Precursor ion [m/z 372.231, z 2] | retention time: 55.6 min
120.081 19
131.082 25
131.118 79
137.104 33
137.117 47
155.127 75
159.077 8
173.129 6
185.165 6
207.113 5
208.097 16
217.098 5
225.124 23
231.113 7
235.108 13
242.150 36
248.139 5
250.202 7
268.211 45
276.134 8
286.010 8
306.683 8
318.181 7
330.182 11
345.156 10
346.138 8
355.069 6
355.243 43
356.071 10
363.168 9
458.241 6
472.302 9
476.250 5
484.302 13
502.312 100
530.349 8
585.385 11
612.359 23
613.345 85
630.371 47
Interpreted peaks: y1 +K(+8.01) 155.127, y2 +I 268.211, y4 +GF 472.302, y5 +L 585.385, b2 +SA 159.077, b5 +LGF 476.250, y1-H2O 137.117, y2-H2O 250.202, b5-H2O 458.241, a2 131.082, int(ALG) 242.150, int(LGF) 318.181, F immonium 120.081
What it could be: {"SALGFIK(+8.01)": "high"}
Modified residues: a heavy SILAC label on K7
Molecular formula: C29[13C]6H58N6[15N]2O9
Theoretical neutral mass: 742.4469 Da
Intensity explained: 34%
Backbone bonds with an ion: 4 of 6
Species: Homo sapiens
Neutral mass: 742.447 Da
Residues whose order the peaks leave open: S1-A2, G4-F5

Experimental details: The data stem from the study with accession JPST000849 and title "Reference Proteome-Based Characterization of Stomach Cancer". Species sampled: Homo sapiens. Quantitative proteomic characterization of stomach (gastric) cancer cell lines using a SILAC-labelled reference proteome as an internal standard. Several gastric cancer cell lines (SNU-1, SNU-5, SNU-16, MKN-45, MKN-74) were analysed with replicates and peptide fractionation. Conditions of this sample: strain: SNU-1; material: cells; health: stomach cancer; fraction: fraction 7. Cleavage enzyme: trypsin. Fragmentation was carried out by HCD, with Q Exactive as the instrument.